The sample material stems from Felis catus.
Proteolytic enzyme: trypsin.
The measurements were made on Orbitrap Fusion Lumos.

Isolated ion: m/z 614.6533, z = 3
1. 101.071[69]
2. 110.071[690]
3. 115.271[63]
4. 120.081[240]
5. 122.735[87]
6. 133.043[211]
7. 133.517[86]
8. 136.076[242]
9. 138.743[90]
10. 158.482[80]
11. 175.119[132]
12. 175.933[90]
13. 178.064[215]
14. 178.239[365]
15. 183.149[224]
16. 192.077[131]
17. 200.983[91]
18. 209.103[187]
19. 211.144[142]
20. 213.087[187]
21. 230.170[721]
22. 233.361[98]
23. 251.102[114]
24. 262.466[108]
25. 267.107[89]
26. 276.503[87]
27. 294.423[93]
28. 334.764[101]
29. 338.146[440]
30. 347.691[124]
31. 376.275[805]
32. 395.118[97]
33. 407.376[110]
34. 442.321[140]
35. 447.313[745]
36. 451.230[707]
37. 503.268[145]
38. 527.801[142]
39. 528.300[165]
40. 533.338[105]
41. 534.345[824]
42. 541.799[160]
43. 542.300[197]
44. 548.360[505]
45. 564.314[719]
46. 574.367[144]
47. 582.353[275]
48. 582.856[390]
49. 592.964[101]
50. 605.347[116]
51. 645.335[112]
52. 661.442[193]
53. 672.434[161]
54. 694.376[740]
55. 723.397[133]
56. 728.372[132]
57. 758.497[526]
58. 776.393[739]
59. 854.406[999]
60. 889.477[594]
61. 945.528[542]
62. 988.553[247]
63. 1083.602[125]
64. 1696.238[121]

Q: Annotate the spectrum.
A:
110.071 → immonium H
133.043 → immonium C(cam)
183.149 → internal LP-CO
209.103 → b2
211.144 → internal LP
213.087 → internal PD
230.170 → tag ion
267.107 → internal HE
338.146 → b3
347.691 → y4++
376.275 → y1
447.313 → y2
451.230 → b4
534.345 → y3
564.314 → b5
694.376 → y4
776.393 → b7
854.406 → y5
889.477 → b8
988.553 → b9

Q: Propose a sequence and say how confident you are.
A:
1. AHEILPDLVC[+57.0215]C[+57.0215]SAK[+229.1629] (prob. 0.99)